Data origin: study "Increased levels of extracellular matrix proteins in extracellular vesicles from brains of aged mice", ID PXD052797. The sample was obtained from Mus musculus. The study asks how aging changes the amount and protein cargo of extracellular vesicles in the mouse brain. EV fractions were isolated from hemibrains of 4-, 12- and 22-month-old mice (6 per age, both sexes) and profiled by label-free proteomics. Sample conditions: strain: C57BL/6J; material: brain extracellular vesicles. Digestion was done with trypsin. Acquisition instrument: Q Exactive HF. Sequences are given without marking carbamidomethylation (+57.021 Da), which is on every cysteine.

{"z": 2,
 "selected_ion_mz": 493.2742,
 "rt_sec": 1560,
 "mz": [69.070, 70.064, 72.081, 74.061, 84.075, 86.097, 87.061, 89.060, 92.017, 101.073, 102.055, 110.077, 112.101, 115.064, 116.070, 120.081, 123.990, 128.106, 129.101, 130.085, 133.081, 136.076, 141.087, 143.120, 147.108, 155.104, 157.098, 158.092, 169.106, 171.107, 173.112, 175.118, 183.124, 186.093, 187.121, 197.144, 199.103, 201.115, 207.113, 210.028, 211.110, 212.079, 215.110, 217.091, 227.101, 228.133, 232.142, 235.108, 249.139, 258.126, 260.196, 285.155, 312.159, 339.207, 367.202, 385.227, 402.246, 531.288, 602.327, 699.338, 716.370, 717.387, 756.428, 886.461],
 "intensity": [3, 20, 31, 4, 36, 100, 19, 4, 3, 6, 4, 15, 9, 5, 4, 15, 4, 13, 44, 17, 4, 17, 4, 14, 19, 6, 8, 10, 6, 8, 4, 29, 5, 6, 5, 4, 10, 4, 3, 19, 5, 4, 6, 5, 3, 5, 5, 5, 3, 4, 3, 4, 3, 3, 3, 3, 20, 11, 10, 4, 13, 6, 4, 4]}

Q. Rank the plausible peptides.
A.
* VGINAEGLGR (confidence 99%)

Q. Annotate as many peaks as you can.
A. 86.097 [Imm-L/I], 129.101 [a2], 72.081 [Imm-V], 175.118 [y1], 402.246 [y4], 716.370 [y7], 531.288 [y5], 602.327 [y6], 158.092 [y1-NH3], 157.098 [b2], 228.133 [internal-IN], 232.142 [y2], 102.055 [Imm-E], 699.338 [y7-NH3], 285.155 [internal-GIN], 367.202 [b4-NH3]

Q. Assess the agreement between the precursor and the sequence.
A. Compared with the calculated m/z (493.2749), the error amounts to -1.4 ppm.

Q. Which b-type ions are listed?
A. b2.